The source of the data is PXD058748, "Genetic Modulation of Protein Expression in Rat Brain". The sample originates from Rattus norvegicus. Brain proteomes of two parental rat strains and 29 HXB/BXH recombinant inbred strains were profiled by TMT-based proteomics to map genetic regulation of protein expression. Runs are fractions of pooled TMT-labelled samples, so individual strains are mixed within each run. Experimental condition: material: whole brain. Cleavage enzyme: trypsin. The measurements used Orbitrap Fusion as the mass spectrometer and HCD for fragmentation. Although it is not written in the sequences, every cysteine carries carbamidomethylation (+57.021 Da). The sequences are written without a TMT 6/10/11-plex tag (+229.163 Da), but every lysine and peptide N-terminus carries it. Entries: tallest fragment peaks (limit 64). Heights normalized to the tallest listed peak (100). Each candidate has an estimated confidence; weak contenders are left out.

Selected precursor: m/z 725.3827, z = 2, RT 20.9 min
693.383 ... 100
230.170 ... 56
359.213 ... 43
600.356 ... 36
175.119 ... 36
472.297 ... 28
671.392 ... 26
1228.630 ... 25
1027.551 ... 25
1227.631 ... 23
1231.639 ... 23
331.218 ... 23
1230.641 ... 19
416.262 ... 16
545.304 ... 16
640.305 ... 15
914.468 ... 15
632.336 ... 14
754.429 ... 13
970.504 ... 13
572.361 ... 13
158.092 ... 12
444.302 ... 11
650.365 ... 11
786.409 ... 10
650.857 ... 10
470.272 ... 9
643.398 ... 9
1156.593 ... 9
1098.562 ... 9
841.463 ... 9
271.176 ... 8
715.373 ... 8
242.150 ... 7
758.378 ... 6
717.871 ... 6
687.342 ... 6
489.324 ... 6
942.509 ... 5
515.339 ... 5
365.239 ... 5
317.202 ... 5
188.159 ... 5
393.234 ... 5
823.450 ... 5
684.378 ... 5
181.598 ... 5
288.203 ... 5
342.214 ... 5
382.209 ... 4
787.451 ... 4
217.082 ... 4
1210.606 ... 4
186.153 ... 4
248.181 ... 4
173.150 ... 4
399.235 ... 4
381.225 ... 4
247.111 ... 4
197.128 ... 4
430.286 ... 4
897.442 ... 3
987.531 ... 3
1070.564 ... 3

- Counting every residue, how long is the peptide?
  10 residues long.

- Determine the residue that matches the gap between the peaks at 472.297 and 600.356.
  The residue matching the gap of 128.059 is glutamine (Q), residue mass 128.059.

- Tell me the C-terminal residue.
  It is arginine (R).

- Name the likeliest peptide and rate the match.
  * ELQAM[+15.9949]SEQLR - confident

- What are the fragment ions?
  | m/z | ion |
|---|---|
| 693.383 | precursor-CH4SO 2+ |
| 230.170 | intact tag |
| 359.213 | b1 |
| 600.356 | b3 |
| 175.119 | y1 |
| 472.297 | b2 |
| 671.392 | b4 |
| 1027.551 | y9-CH4SO |
| 331.218 | a1 |
| 416.262 | y3 |
| 545.304 | y4 |
| 914.468 | y8-CH4SO |
| 632.336 | y5 |
| 754.429 | b5-CH4SO |
| 970.504 | b7-CH4SO |
| 572.361 | a3 |
| 158.092 | y1-NH3 |
| 444.302 | a2 |
| 786.409 | y7-CH4SO |
| 643.398 | a4 |
| 1098.562 | b8-CH4SO |
| 841.463 | b6-CH4SO |
| 271.176 | y2-NH3 |
| 715.373 | y6-CH4SO |
| 288.203 | y2 |
| 399.235 | y3-NH3 |